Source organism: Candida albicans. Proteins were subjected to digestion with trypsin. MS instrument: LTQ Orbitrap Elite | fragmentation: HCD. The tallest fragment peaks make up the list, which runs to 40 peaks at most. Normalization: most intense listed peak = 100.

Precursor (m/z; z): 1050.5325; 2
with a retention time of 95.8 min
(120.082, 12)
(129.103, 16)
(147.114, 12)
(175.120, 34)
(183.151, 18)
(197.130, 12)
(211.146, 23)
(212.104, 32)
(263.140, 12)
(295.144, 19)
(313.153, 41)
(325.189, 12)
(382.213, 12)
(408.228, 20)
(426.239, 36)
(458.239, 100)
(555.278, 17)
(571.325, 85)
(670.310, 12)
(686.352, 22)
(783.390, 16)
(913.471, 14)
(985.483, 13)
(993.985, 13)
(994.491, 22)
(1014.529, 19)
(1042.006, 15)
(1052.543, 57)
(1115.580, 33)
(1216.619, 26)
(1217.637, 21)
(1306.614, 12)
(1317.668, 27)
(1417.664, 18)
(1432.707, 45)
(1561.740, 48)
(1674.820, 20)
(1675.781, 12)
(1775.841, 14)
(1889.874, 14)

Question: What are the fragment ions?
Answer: 175.12 -> y1, 458.24 -> y4, 571.33 -> y5, 686.35 -> y6, 913.47 -> y8, 1014.53 -> y9, 1115.58 -> y10, 1216.62 -> y11, 1317.67 -> y12, 1432.71 -> y13, 1561.74 -> y14, 1674.82 -> y15, 1775.84 -> y16, 993.99 -> y18^2+, 211.15 -> b2, 325.19 -> b3, 426.24 -> b4, 783.39 -> b7, 985.48 -> b9, 408.23 -> b4-H2O, 183.15 -> a2, 1042.01 -> precursor-NH3^2+, 212.10 -> internal PN, 295.14 -> internal PNT-H2O, 313.15 -> internal PNT, 555.28 -> internal PNTLE, 670.31 -> internal PNTLED, 994.49 -> y18^2+ isotope

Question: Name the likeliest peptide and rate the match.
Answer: IPNTLEDTTTTNIDLPGER - very high, 99%

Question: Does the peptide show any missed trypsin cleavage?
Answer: Missed cleavages: none.

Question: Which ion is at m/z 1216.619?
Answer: The ion observed at m/z 1216.619 is y11. It represents the last 11 residues (TTTNIDLPGER), charge 1+.

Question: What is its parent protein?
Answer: Holocytochrome c-type synthase (CYT2, Q5AMR8), residues 79 to 97.

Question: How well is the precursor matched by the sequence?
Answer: +5.8 ppm, based on a calculated m/z of 1050.5264.